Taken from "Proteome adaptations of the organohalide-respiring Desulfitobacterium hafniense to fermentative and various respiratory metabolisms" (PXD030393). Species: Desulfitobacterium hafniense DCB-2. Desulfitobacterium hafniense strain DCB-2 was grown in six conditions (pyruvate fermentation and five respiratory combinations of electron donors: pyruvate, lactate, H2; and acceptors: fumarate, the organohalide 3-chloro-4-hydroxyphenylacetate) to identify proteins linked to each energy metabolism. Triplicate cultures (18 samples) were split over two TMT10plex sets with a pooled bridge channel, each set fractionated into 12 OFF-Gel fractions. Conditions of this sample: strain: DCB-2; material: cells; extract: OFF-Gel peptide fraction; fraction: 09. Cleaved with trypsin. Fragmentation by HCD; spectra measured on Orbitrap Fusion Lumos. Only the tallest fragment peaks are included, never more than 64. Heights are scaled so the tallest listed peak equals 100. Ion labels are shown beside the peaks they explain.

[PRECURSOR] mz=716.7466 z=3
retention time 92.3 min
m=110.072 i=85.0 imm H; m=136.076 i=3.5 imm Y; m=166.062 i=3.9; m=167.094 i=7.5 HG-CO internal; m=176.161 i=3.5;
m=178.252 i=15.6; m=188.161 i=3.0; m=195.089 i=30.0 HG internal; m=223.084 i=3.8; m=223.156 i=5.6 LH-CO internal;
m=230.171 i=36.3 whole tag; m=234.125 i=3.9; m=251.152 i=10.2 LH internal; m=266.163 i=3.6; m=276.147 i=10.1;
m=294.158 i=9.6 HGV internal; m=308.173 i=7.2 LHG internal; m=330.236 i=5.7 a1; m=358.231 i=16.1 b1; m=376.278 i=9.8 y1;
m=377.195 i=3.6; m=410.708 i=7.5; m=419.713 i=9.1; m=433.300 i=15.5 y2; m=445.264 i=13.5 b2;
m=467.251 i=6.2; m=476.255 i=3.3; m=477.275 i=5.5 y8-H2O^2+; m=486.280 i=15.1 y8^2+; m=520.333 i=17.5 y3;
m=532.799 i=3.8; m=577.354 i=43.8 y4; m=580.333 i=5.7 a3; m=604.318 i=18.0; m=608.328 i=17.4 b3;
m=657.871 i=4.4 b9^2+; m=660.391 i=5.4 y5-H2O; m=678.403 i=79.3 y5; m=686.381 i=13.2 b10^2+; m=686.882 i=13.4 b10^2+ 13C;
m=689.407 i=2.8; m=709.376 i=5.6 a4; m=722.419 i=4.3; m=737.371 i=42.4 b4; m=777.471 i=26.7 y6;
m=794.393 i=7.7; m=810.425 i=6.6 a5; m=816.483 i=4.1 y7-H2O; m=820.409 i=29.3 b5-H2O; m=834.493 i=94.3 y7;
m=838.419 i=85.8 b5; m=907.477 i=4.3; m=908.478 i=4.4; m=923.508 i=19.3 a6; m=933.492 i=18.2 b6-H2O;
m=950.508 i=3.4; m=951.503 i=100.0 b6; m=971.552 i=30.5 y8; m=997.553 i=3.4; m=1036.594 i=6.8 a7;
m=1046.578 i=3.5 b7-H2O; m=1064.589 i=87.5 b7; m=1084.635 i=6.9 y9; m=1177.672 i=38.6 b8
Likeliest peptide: [+229.1629]-QSYETLLLHGVTGSGK[+229.1629] (99%)
Formula: C90[13C]8H160N22[15N]2O29
Calculated monoisotopic mass: 2147.1992 Da
Backbone bonds with an ion: 15 of 15
Source protein: Replication restart protein PriA (priA, B8FS82)